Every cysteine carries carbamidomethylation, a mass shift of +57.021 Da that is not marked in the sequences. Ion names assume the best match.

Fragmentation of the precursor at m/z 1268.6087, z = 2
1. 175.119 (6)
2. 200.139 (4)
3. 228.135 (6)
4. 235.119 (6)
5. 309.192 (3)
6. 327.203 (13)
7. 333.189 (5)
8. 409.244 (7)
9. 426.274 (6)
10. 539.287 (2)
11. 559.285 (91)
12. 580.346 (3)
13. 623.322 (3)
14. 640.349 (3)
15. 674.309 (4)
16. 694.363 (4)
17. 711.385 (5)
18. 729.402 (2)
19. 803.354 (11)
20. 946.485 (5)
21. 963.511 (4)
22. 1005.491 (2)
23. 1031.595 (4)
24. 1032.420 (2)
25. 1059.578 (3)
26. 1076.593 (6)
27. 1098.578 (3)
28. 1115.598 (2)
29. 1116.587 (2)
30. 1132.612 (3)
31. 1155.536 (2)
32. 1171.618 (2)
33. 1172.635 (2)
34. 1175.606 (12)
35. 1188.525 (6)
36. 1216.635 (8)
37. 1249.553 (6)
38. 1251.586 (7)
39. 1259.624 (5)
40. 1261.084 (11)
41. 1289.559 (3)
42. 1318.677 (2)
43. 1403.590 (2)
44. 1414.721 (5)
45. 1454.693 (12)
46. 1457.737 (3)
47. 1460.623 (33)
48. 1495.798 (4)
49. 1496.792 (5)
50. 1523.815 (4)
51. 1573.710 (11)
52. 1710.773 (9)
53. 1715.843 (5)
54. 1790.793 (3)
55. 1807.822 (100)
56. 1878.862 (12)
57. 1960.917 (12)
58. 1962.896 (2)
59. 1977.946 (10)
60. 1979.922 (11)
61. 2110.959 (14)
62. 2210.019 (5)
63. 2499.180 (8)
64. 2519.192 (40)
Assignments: 175.119 is y1 | 333.189 is y3 | 559.285 is y5 | 674.309 is y6 | 803.354 is y7 | 1032.420 is y9 | 1188.525 is y11 | 1289.559 is y12 | 1403.590 is y13 | 1460.623 is y14 | 1573.710 is y15 | 1710.773 is y16 | 1807.822 is y17 | 1878.862 is y18 | 1979.922 is y19 | 2110.959 is y20 | 2210.019 is y21 | 228.135 is b2 | 327.203 is b3 | 426.274 is b4 | 729.402 is b7 | 963.511 is b9 | 1076.593 is b10 | 1977.946 is b19 | 1790.793 is y17-NH3 | 1962.896 is y19-NH3 | 309.192 is b3-H2O | 409.244 is b4-NH3 | 640.349 is b6-H2O | 711.385 is b7-H2O | 946.485 is b9-NH3 | 1059.578 is b10-NH3 | 1115.598 is b11-H2O | 1116.587 is b11-NH3 | 694.363 is b14-H2O++ | 1715.843 is b17-H2O | 1960.917 is b19-NH3 | 200.139 is a2 | 235.119 is int(PH)
Interpretation: QVVVMTAPHIGNTGVNDEDPESAR
Chance of being right: 99%
Formula: C105H170N32O39S | Theoretical neutral mass: 2535.2024 Da | Bonds covered: 18 of 23 | Source protein: Carbamoyl phosphate synthase small chain (carA3, A0ABY3ZBT9) | Residues: 64-87 | Organism: Streptomyces rimosus | Observed mass: 2535.203 Da | Residues whose order the peaks leave open: Q1-V2, G14-V15, N16-D17, P20-E21, S22-A23

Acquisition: The sample comes from Streptomyces rimosus subsp. rimosus. Sample conditions: material: cells. enzyme=trypsin. Note that the instrument was Q Exactive HF. The software merged each recognised isotope cluster into one peak at charge 1.